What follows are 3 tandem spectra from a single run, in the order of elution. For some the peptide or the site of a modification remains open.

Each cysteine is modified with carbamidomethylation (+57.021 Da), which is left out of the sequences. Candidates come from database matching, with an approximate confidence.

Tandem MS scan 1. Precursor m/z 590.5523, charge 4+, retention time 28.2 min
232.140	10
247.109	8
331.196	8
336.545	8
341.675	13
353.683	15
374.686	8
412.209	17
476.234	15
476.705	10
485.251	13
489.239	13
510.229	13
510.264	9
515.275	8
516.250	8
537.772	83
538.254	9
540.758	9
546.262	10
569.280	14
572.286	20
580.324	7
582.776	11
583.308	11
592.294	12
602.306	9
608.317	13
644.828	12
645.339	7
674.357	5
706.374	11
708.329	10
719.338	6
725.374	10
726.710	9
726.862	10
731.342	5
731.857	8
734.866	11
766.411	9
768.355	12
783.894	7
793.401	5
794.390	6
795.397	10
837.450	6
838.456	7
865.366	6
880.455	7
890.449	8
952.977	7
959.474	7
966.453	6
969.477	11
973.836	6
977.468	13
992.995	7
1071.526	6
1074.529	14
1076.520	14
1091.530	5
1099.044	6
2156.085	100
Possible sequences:
1) GQP[Oxidation]REPQVYTLPPSREEMTK	30%
2) GQPREP[Oxidation]QVYTLPPSREEMTK	5%
3) anything else	65%
Observed mass: 2358.180 Da
Peaks accounted for (top candidate):
232.140	10	?
247.109	8	?
331.196	8	?
336.545	8	?
341.675	13	?
353.683	15	?
374.686	8	?
412.209	17	?
476.234	15	?
476.705	10	?
485.251	13	?
489.239	13	y8²⁺
510.229	13	?
510.264	9	?
515.275	8	?
516.250	8	?
537.772	83	y9²⁺
538.254	9	?
540.758	9	?
546.262	10	?
569.280	14	?
572.286	20	?
580.324	7	?
582.776	11	?
583.308	11	?
592.294	12	?
602.306	9	?
608.317	13	?
644.828	12	y11²⁺
645.339	7	?
674.357	5	?
706.374	11	?
708.329	10	?
719.338	6	?
725.374	10	y18³⁺
726.710	9	?
726.862	10	?
731.342	5	?
731.857	8	b13-NH3²⁺
734.866	11	?
766.411	9	?
768.355	12	?
783.894	7	b14²⁺
793.401	5	y6
794.390	6	?
795.397	10	?
837.450	6	?
838.456	7	?
865.366	6	?
880.455	7	?
890.449	8	b8-H2O
952.977	7	y16²⁺
959.474	7	y8-H2O
966.453	6	?
969.477	11	?
973.836	6	?
977.468	13	y8
992.995	7	?
1071.526	6	b9
1074.529	14	y9
1076.520	14	?
1091.530	5	?
1099.044	6	?
2156.085	100	y18-H2O

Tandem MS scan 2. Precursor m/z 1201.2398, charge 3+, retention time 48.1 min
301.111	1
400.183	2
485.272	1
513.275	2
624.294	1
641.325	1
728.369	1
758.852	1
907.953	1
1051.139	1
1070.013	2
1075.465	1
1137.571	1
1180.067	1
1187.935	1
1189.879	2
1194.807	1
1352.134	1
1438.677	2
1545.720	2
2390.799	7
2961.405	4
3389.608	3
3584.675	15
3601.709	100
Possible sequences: no reliable match
Observed mass: 3600.698 Da

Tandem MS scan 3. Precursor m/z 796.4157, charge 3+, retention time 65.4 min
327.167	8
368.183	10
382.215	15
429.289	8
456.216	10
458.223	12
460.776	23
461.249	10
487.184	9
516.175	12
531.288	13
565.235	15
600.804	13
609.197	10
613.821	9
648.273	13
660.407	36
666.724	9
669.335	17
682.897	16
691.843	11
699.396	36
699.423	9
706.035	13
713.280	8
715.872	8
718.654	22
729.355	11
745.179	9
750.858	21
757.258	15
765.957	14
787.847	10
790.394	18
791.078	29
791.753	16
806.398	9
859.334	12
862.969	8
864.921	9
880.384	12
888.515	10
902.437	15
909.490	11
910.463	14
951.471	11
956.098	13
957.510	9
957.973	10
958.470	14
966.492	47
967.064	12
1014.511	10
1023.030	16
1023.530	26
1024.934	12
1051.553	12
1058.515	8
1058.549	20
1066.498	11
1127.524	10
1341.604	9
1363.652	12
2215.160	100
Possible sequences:
1) TAVALDCILHQNYLN[Deamidated]GLTNKK	85%
2) anything else	15%
Monoisotopic mass: 2386.2315 Da; Mass error: -2.6 ppm; Matched intensity: 33%; Observed mass: 2386.225 Da
Peaks accounted for:
327.167	8	?
368.183	10	?
382.215	15	?
429.289	8	?
456.216	10	?
458.223	12	?
460.776	23	?
461.249	10	?
487.184	9	?
516.175	12	?
531.288	13	?
565.235	15	?
600.804	13	?
609.197	10	?
613.821	9	?
648.273	13	?
660.407	36	y6
666.724	9	?
669.335	17	?
682.897	16	?
691.843	11	?
699.396	36	?
699.423	9	?
706.035	13	y18³⁺
713.280	8	?
715.872	8	y12²⁺
718.654	22	?
729.355	11	?
745.179	9	?
750.858	21	?
757.258	15	?
765.957	14	?
787.847	10	?
790.394	18	?
791.078	29	?
791.753	16	?
806.398	9	?
859.334	12	?
862.969	8	?
864.921	9	?
880.384	12	?
888.515	10	y8
902.437	15	?
909.490	11	?
910.463	14	?
951.471	11	?
956.098	13	?
957.510	9	b9
957.973	10	y16-NH3²⁺
958.470	14	y16-NH3²⁺ M+1
966.492	47	y16²⁺
967.064	12	?
1014.511	10	y17-NH3²⁺
1023.030	16	y17²⁺
1023.530	26	y17²⁺ M+1
1024.934	12	?
1051.553	12	?
1058.515	8	?
1058.549	20	y18²⁺
1066.498	11	?
1127.524	10	?
1341.604	9	?
1363.652	12	?
2215.160	100	y19

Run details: The peptides result from digestion with trypsin. For these measurements the instrument was Q Exactive.